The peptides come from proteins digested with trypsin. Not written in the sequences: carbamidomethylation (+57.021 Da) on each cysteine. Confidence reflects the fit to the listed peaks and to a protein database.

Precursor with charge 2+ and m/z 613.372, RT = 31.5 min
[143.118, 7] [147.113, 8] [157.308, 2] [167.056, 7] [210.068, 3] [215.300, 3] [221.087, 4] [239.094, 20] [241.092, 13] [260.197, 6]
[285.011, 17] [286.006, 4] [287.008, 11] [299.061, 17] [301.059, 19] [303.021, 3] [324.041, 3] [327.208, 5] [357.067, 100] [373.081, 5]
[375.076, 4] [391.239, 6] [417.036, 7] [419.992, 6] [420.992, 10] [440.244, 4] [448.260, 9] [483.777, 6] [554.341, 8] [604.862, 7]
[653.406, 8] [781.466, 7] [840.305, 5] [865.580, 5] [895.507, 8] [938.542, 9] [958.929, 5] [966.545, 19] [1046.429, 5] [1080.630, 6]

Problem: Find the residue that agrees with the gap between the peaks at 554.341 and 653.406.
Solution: Peak-to-peak difference 99.065; matches valine (V), residue mass 99.068.

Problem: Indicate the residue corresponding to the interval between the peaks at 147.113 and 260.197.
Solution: The peaks are 113.084 apart, matching leucine or isoleucine (L/I) with residue mass 113.084.

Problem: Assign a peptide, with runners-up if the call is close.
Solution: RGVQIVQNALK (prob. 99%)

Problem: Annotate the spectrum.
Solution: 147.11 (y1+), 260.20 (y2+), 554.34 (b5+), 653.41 (b6+), 327.21 (b6++), 781.47 (b7+), 391.24 (b7++), 895.51 (b8+), 448.26 (b8++), 966.55 (b9+), 483.78 (b9++), 604.86 (precursor-NH3++)

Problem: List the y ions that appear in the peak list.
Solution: y1 and y2.

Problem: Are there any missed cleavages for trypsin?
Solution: Number missed: 1, directly after R1.

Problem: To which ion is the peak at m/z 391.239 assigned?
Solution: m/z 391.239 is identified as b7++, representing the first 7 residues (RGVQIVQ), charge 2+.

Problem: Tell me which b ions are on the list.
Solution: b5, b6, b7, b8 and b9.